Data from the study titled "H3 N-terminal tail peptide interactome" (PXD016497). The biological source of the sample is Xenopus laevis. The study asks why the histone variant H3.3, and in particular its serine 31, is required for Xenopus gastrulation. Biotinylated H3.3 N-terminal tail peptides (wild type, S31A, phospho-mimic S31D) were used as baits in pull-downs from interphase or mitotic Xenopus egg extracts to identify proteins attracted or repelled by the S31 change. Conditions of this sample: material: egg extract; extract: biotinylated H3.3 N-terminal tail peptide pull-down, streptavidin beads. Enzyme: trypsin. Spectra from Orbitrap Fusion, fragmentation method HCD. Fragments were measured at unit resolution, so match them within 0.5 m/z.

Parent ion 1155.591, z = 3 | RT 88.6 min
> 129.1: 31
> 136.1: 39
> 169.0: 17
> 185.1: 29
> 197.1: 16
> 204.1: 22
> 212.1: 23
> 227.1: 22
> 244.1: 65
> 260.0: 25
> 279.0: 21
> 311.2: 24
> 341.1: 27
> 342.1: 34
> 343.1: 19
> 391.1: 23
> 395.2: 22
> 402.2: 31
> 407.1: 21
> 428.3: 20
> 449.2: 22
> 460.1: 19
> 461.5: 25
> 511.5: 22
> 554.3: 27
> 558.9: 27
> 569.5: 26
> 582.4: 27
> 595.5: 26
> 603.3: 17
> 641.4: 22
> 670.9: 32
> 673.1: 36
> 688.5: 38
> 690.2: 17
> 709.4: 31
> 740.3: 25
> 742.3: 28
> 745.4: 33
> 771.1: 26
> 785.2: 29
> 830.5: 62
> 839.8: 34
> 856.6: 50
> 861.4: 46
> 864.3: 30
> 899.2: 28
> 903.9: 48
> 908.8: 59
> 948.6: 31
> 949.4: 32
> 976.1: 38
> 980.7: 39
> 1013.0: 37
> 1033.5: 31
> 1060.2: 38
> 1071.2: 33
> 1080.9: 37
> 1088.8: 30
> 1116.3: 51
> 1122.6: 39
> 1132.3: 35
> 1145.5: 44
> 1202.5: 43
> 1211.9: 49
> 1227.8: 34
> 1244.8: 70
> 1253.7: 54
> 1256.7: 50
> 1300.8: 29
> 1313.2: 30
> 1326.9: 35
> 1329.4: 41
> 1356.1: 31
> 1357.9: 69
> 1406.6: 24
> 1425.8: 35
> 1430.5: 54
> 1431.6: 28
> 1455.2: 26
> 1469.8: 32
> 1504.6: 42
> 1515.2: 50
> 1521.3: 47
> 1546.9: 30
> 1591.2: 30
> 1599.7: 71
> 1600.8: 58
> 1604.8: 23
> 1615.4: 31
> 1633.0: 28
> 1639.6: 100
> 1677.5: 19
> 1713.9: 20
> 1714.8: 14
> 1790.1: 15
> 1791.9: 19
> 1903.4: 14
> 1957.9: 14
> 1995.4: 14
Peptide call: VIQAQTTFSANPVNPAILPAASAATAQYGGM[Oxidation]YPK - 90%
Share of listed intensity explained: 22%; Backbone bonds with an ion: 11 of 33; Source protein: MGC81274 protein (sdcbp.L, Q66JA3); Species: Xenopus laevis; Precursor neutral mass: 3463.751 Da
Matched peaks:
244.1  y2 +PK
407.1  y3 +Y
204.1  y3++
554.3  y4 +M[Oxidation]
1202.5  y11
1431.6  y14 +ASA
1599.7  y16 +PA
949.4  y19++ +AIL
341.1  b3 +VIQ
641.4  b6 +AQT
742.3  b7 +T
1132.3  b23++
1253.7  b26++ +ATA
129.1  y1-H2O
227.1  y2-NH3
395.2  b4-NH3
185.1  a2
1244.8  b26-H2O++ or y25++
136.1  Y immonium
1600.8  y16 isotope